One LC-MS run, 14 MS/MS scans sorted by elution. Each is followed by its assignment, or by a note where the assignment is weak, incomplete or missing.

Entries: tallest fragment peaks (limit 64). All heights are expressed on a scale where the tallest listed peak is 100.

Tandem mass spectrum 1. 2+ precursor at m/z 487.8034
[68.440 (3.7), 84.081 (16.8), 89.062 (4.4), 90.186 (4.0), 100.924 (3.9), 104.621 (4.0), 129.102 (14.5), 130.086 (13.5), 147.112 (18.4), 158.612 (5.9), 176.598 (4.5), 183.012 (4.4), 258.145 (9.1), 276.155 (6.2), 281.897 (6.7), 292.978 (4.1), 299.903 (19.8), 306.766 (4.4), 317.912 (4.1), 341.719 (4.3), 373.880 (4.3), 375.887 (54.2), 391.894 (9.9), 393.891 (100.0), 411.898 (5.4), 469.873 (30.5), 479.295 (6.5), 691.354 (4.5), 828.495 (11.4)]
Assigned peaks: 147.112 -> y1 +K; 276.155 -> y2 +E; 828.495 -> b7; 129.102 -> y1-H2O; 130.086 -> y1-NH3; 258.145 -> y2-H2O; 341.719 -> b6-NH3²⁺; 479.295 -> p-NH3²⁺; 84.081 -> Imm-K-NH3
Candidate peptides:
  KRITVTEK, probability 60%

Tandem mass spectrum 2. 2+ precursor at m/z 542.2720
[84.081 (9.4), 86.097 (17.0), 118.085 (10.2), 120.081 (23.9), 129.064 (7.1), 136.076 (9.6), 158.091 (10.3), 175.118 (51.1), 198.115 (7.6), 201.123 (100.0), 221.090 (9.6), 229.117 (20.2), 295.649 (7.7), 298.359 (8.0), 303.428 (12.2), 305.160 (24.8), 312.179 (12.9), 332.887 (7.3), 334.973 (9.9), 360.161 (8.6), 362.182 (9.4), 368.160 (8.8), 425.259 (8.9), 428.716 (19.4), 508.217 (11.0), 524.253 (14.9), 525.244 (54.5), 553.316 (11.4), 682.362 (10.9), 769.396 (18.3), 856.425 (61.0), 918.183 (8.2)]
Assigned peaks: no ion series assigned
Candidate peptides: no reliable match

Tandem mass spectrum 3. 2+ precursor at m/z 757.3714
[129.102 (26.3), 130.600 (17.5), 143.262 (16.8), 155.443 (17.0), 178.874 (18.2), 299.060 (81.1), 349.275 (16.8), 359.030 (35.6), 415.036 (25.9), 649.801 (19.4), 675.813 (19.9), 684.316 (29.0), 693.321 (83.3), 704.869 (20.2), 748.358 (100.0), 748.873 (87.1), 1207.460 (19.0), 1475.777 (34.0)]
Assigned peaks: 693.321 -> y11²⁺; 684.316 -> b11²⁺; 129.102 -> y1-H2O; 675.813 -> b11-NH3²⁺; 748.358 -> p-H2O²⁺
Candidate peptides:
  KM(+15.99)VSVDRDEYQK, probability 55%

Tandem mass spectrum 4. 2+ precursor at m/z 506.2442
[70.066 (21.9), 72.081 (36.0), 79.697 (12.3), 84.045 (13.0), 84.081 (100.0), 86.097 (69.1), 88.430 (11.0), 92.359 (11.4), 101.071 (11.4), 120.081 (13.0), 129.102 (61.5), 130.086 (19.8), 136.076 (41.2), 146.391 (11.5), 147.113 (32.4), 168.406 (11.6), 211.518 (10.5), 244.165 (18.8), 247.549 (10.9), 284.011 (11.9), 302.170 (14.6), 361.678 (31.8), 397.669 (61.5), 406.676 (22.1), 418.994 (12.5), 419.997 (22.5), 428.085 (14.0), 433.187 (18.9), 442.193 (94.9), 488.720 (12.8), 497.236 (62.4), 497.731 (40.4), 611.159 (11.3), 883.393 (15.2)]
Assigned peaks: no ion series assigned
Candidate peptides: unidentified

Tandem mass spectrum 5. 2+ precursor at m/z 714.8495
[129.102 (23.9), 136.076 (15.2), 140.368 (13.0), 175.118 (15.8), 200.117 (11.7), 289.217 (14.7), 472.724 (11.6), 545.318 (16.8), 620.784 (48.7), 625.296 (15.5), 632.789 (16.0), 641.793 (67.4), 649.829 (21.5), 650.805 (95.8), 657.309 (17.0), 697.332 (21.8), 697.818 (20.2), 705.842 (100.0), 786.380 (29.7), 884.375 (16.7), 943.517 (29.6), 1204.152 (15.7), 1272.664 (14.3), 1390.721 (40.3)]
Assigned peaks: no ion series assigned
Candidate peptides: unknown

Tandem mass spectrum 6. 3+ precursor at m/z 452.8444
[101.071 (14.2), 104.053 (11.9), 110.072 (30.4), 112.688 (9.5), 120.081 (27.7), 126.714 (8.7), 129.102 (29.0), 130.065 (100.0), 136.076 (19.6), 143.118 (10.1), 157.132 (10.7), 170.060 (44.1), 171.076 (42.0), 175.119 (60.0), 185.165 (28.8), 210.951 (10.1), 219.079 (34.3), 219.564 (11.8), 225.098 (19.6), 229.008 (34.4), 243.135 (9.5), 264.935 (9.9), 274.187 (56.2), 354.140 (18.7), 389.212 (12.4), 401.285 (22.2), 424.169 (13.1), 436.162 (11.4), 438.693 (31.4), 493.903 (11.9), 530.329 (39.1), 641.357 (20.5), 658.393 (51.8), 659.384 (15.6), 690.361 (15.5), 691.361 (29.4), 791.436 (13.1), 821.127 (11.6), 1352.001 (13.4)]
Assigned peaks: no ion series assigned
Candidate peptides: unidentified

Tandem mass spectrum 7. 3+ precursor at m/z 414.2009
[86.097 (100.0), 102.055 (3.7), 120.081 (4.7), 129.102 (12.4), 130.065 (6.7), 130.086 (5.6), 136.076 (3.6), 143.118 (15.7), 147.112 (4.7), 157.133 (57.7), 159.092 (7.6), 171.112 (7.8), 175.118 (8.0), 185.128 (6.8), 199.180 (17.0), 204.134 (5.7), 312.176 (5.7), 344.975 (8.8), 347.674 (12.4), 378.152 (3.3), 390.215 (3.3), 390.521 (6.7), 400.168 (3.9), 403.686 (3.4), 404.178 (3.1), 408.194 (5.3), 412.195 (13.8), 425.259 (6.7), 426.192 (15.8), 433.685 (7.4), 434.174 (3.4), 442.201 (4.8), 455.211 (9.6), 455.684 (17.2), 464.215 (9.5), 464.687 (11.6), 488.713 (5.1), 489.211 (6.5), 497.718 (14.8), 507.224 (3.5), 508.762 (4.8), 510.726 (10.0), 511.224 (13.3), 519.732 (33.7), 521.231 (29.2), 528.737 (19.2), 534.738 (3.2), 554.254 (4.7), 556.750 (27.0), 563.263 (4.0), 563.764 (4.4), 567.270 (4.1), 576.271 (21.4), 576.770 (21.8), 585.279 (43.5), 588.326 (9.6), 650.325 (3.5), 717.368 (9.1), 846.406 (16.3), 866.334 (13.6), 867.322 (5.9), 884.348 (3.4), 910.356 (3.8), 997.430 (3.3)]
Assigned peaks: no ion series assigned
Candidate peptides: no reliable match

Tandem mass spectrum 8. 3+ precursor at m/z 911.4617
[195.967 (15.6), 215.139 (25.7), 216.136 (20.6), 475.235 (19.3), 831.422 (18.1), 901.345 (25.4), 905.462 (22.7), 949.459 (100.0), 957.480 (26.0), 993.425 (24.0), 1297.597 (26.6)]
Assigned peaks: 949.459 -> y9; 475.235 -> y9²⁺; 957.480 -> y18²⁺; 215.139 -> a2; 905.462 -> p-H2O³⁺; 216.136 -> int KS
Candidate peptides:
  EISFVDKSYEVLASSKPYGEEVAGK, probability 60%

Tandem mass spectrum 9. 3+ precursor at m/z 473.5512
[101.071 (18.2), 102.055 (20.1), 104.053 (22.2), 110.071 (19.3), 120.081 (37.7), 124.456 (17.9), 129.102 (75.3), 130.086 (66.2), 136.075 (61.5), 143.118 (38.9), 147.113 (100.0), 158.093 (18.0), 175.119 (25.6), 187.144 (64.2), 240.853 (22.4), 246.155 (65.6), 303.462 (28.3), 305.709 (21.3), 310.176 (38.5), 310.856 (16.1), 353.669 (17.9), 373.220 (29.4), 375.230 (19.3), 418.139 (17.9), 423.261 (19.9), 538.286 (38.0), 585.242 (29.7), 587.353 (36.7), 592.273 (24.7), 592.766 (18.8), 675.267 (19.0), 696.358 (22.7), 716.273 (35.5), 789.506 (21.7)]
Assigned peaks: no ion series assigned
Candidate peptides: no peptide assigned

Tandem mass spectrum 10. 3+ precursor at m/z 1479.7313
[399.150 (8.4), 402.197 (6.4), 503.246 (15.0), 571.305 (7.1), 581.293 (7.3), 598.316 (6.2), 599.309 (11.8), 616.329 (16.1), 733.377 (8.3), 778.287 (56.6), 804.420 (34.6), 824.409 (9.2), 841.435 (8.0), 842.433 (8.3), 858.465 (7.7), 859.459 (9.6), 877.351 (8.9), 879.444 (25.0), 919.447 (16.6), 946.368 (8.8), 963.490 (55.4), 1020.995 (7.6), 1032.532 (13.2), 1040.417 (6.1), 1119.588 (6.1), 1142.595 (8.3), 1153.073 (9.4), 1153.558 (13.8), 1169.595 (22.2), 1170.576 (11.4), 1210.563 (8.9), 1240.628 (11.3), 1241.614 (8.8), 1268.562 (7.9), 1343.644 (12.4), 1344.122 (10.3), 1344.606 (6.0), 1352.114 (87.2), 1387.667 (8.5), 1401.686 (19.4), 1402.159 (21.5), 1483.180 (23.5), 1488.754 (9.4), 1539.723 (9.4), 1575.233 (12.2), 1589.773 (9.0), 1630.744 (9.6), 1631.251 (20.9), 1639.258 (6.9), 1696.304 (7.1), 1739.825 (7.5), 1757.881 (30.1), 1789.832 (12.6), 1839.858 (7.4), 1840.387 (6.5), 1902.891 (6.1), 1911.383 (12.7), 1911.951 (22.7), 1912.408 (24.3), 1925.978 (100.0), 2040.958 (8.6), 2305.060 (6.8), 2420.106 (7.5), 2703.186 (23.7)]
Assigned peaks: no ion series assigned
Candidate peptides: unassigned

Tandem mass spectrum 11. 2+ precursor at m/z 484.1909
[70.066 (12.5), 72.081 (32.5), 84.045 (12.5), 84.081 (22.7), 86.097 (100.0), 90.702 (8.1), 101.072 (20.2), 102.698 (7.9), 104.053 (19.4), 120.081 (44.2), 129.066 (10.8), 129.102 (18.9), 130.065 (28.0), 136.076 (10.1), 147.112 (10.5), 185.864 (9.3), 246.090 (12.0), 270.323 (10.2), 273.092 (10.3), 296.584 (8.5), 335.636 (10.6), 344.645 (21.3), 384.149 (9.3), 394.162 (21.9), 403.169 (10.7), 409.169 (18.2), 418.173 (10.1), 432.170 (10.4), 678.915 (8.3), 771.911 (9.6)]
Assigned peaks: no ion series assigned
Candidate peptides: none found

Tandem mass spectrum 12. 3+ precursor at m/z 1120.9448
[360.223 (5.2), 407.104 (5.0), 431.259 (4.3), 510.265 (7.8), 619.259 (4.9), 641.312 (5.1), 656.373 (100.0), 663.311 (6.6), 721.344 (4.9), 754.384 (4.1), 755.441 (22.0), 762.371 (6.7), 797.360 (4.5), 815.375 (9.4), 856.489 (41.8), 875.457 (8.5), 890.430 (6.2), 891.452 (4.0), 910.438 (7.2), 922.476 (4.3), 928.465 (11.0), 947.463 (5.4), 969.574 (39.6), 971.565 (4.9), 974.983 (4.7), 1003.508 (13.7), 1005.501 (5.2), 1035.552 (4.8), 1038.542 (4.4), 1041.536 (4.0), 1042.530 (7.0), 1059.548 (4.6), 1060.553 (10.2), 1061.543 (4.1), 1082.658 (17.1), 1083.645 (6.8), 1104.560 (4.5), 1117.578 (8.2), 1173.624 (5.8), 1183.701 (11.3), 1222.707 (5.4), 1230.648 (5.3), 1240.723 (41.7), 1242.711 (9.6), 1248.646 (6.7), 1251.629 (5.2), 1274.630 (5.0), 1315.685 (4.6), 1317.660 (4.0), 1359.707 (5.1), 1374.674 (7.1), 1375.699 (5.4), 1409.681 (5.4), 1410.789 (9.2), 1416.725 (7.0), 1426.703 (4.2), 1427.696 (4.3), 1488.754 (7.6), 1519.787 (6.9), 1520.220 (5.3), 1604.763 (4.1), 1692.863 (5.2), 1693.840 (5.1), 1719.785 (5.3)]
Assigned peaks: no ion series assigned
Candidate peptides: no reliable match

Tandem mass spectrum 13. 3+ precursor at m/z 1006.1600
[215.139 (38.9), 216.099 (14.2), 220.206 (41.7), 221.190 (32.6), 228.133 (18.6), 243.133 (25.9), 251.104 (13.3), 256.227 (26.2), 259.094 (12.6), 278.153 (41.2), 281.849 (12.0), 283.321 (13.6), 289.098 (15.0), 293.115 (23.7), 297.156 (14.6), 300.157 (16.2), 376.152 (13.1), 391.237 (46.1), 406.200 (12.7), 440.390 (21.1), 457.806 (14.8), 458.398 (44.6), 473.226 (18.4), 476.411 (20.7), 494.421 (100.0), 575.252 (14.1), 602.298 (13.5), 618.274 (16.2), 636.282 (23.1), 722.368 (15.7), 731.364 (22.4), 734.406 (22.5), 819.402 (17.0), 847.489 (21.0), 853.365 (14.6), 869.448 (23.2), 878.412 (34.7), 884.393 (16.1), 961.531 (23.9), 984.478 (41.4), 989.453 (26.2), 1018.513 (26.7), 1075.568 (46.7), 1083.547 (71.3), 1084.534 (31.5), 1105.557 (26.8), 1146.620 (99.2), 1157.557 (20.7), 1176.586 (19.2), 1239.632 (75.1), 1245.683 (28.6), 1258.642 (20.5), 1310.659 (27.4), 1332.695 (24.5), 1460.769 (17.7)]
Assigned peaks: no ion series assigned
Candidate peptides: none found

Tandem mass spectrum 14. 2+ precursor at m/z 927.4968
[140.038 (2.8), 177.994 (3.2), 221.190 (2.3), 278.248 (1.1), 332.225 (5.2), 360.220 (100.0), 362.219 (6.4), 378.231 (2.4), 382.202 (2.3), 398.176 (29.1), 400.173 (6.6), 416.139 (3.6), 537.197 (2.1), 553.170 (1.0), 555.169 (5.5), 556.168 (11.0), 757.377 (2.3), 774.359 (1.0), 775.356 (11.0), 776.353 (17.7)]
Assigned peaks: no ion series assigned
Candidate peptides: none found

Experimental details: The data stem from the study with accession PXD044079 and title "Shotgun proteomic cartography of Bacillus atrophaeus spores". The origin of the sample is Bacillus atrophaeus ATCC 9372. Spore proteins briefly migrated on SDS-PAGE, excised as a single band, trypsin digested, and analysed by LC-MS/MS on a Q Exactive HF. Recorded for this sample: strain: ATCC 9372; material: spores; extract: SDS-PAGE single band, trypsin digest. Protease for the digest: trypsin. The mass spectrometer was Q Exactive HF.